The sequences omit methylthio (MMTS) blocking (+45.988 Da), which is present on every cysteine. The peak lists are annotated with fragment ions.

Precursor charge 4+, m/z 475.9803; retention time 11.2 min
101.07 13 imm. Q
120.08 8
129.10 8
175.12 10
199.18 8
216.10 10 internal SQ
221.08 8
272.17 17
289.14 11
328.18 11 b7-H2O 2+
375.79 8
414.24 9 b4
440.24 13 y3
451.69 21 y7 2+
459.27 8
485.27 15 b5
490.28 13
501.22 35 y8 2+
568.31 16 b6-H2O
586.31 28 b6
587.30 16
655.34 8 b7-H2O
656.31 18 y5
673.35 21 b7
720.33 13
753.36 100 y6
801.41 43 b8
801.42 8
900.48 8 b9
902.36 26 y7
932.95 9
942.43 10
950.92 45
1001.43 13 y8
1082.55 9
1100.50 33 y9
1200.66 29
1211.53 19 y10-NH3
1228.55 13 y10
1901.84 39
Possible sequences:
1. KVGEATSQVVCPSEQHR - almost certain
PTMs: only the fixed ones
Chemical formula: C77H129N25O27S2
Calculated mass: 1899.8931 Da
Explained intensity: 63%
Bond coverage: 10 of 16
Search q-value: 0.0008
Source protein: C3H1-type domain-containing protein (Tb05.30H13.810, Q57VA5)

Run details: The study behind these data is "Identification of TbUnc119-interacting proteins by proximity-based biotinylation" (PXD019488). Organism(s): Trypanosoma brucei. Streptavidin bead pull-down of biotinylated proteins; TCEP reduction, MMTS alkylation, overnight on-bead trypsin digestion, desalting; Eksigent nanoLC trap-elute chip LC on TripleTOF 5600 in information-dependent acquisition. Experimental condition: strain: procyclic form; material: cells; genotype: N-terminal BioID2 fusion of TbUnc119 (3HA-BioID2-TbUnc119), cumate-inducible; treatment: proximity biotinylation bait: TbUnc119; extract: streptavidin affinity-purified biotinylated proteins, on-bead trypsin digest. The protease here was trypsin. Data acquired on TripleTOF 5600.